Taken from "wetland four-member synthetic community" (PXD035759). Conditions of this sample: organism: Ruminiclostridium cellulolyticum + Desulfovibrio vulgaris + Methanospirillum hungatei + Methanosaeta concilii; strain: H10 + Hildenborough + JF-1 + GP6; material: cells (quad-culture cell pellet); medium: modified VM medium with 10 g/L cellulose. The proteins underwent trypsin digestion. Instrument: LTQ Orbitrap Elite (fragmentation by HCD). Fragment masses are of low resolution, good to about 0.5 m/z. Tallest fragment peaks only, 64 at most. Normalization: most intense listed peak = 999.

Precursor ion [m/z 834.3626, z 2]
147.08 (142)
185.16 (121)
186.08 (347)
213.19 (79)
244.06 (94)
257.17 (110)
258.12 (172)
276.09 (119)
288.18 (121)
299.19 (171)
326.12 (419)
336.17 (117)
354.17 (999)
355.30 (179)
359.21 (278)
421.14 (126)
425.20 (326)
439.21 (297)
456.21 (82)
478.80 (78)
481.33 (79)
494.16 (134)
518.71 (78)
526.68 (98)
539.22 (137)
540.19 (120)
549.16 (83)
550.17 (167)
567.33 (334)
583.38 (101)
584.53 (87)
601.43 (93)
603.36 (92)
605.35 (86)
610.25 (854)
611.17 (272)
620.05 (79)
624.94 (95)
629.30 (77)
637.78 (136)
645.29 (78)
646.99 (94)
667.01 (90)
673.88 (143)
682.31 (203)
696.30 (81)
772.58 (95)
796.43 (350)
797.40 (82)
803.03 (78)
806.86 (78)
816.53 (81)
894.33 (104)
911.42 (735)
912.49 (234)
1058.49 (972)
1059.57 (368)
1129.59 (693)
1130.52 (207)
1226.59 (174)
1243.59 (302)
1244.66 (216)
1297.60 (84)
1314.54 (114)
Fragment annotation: 147.08 y1 +K, 276.09 y2 +E, 439.21 y3 +Y, 567.33 y4 +Q, 682.31 y5 +D, 796.43 y6 +N, 911.42 y7 +D, 456.21 y7²⁺, 1058.49 y8 +F, 1129.59 y9 +A, 1243.59 y10 +N, 1314.54 y11 +A, 354.17 b3 +(pyro)-QEI, 425.20 b4 +A, 539.22 b5 +N, 610.25 b6 +A, 258.12 y2-H2O, 1297.60 y11-NH3, 336.17 b3-H2O, 213.19 a2, 326.12 a3, 355.30 b3 isotope, 611.17 b6 isotope, 797.40 y6 isotope, 912.49 y7 isotope, 1059.57 y8 isotope, 1130.52 y9 isotope, 1244.66 y10 isotope
Likeliest peptide: (pyro)-QEIANAFDNDQYEK [high]
Molecular formula: C72H102N18O28; Mass error: -0.3 ppm; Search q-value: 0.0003; Taxon: Ruminiclostridium cellulolyticum; Observed mass: 1666.711 Da; Order not fixed by the main ion series: Q1-I3